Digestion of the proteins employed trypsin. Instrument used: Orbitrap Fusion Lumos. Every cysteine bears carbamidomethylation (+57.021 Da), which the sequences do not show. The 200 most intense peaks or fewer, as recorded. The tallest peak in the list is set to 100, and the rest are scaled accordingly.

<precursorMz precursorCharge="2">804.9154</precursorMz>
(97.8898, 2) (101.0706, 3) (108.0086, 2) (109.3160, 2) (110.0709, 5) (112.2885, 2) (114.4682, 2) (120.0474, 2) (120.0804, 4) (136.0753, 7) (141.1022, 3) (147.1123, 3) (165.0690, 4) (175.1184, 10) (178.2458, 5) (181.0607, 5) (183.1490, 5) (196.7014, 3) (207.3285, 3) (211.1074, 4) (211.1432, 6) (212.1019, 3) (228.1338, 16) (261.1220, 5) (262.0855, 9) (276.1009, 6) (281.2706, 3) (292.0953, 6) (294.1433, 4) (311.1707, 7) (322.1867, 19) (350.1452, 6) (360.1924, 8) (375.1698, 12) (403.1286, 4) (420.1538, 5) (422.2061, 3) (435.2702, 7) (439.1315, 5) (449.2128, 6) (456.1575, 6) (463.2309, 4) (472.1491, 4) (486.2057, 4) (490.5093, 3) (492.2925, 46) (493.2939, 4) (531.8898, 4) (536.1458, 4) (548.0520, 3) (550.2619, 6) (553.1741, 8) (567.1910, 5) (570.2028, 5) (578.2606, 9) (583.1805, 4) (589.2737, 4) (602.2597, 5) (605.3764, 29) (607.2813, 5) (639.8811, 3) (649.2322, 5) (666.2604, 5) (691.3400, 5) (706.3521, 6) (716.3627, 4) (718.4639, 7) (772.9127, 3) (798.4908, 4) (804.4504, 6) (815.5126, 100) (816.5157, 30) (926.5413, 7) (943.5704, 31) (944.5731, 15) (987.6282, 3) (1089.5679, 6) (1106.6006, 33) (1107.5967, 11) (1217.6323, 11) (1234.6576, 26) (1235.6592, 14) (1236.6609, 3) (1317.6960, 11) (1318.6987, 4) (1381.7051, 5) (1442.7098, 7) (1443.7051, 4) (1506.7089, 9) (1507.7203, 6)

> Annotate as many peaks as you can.
175.1184 -> y1, 322.1867 -> y2, 435.2702 -> y3, 492.2925 -> y4, 605.3764 -> y5, 718.4639 -> y6, 815.5126 -> y7, 943.5704 -> y8, 1106.6006 -> y9, 1234.6576 -> y10, 1381.7051 -> y11, 228.1338 -> b2, 375.1698 -> b3, 666.2604 -> b5, 798.4908 -> y7-NH3, 926.5413 -> y8-NH3, 1089.5679 -> y9-NH3, 1217.6323 -> y10-NH3, 1317.6960 -> y11-CH4SO, 211.1074 -> b2-NH3, 311.1707 -> b3-CH4SO, 486.2057 -> b4-NH3, 602.2597 -> b5-CH4SO, 649.2322 -> b5-NH3, 772.9127 -> parent-CH4SO++, 183.1490 -> internal-PI-CO, 211.1432 -> internal-PI, 262.0855 -> internal-NM(ox), 276.1009 -> internal-M(ox)Q, 292.0953 -> internal-QM(diox), 420.1538 -> internal-QM(diox)Q, 439.1315 -> internal-M(ox)QM(diox), 553.1741 -> internal-NM(ox)QM(diox), 567.1910 -> internal-M(ox)QM(diox)Q, 101.0706 -> immonium Q, 120.0804 -> immonium F, 493.2939 -> y4 13C, 816.5157 -> y7 13C, 944.5731 -> y8 13C, 1107.5967 -> y9 13C, 1235.6592 -> y10 13C, 1236.6609 -> y10 13C2, 1318.6987 -> y11-CH4SO 13C

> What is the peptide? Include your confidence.
INM(ox)QM(diox)QPILGLFR
Certainty: 90%
Competing matches: -

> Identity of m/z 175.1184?
m/z 175.1184 is due to y1, that is, the last residue (R), charge 1+.